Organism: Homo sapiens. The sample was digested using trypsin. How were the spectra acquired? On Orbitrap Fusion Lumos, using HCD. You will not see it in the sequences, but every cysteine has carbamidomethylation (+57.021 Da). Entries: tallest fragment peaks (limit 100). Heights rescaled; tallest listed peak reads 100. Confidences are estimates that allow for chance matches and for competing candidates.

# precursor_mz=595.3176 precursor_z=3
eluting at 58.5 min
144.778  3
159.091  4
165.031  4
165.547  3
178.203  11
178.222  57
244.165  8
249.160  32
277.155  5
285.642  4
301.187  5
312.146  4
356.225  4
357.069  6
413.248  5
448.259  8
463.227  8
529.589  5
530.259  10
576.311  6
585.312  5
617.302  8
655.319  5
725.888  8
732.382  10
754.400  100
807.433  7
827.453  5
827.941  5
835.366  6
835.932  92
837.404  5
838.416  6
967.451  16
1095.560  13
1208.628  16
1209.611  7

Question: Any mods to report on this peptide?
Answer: Yes; a diglycine remnant of ubiquitin on K4.

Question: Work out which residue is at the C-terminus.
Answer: That is lysine (K).

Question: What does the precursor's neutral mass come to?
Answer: The expression (m/z − 1.00728) × 3 evaluates to 1782.931 Da.

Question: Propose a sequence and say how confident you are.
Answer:
* IYGK[GG]LKEENFFGPK (confident)

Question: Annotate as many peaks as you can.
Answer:
y12++ 754.400
y13++ 835.932
a2+ 249.160
y8+ 967.451
y10+ 1208.628
y9+ 1095.560
y2+ 244.165
y4+ 448.259
y11++ 725.888
int YGK[GG] 463.227
y7+ 838.416
b4+ 576.311
y3+ 301.187
int GK[GG]L 413.248
b2+ 277.155

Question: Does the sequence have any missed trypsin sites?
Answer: 1 missed, following K6.

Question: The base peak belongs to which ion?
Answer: mz=754.400; ion=y12++; description=the last 12 residues (GKLKEENFFGPK), charge 2+